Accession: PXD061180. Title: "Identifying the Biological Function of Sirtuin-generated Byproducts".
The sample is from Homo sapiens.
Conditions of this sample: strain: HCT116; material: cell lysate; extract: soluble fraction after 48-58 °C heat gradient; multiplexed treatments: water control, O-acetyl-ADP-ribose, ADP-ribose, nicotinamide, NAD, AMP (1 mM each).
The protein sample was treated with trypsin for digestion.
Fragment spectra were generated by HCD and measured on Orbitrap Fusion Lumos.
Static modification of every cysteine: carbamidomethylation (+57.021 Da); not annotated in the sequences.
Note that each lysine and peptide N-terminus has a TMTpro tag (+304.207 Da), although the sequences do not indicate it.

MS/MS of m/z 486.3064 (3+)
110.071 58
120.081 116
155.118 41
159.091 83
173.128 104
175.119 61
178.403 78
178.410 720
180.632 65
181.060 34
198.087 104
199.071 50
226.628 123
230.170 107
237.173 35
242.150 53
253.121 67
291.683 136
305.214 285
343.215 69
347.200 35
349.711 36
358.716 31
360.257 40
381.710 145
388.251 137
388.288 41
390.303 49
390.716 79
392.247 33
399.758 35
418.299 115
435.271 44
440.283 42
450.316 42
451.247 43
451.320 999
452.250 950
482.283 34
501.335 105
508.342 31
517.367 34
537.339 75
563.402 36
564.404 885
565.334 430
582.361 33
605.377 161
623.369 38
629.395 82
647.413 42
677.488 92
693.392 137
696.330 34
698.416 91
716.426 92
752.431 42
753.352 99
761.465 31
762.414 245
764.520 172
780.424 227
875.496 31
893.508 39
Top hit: M(ox)LQSLLK [90%]; M(ox)LQSIIK [5%]
These differ only by I and L, which have the same mass.
Mods: oxidation on M1
Formula: C53[13C]14H119N11[15N]4O17S
Calculated mass: 1455.8980 Da
Cleavages seen: 6 of 6
Annotated peaks for the leading candidate: 451.320 = y1; 452.250 = b1; 564.404 = y2; 565.334 = b2; 305.214 = cleaved tag; 762.414 = b4-18; 780.424 = b4; 764.520 = y4; 693.392 = b3; 501.335 = b2-64; 677.488 = y3; 716.426 = b4-64; 629.395 = b3-64; 537.339 = a2; 242.150 = internal LQ; 752.431 = a4; 893.508 = b5; 875.496 = b5-18